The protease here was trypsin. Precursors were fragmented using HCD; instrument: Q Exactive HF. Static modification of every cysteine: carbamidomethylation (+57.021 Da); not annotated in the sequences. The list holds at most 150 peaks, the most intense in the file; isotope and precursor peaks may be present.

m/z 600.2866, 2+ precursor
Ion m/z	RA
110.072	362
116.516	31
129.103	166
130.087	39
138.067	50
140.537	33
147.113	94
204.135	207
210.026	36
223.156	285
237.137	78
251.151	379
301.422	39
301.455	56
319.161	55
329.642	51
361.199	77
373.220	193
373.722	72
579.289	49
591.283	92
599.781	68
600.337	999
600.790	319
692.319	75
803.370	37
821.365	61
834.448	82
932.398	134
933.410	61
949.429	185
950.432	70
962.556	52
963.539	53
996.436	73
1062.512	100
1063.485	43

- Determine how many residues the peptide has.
  A total of 11 residues.

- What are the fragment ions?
  y1 (147.113); y2 (204.135); y3 (319.161); y7 (692.319); y8 (821.365); y9 (949.429); y10 (1062.512); b2 (251.151); b5 (579.289); b9 (996.436); y1-18 (129.103); y1-17 (130.087); y9-17 (932.398); b3-18 (361.199); a2 (223.156); parent-18(2+) (591.283); immonium H (110.072); y9 iso1 (950.432)

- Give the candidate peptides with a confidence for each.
  HLQEASNTDGK (confident)

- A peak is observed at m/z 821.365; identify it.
  m/z 821.365 is y8: the last 8 residues (EASNTDGK), charge 1+.

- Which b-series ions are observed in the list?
  b2, b5 and b9.

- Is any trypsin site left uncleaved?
  There are none.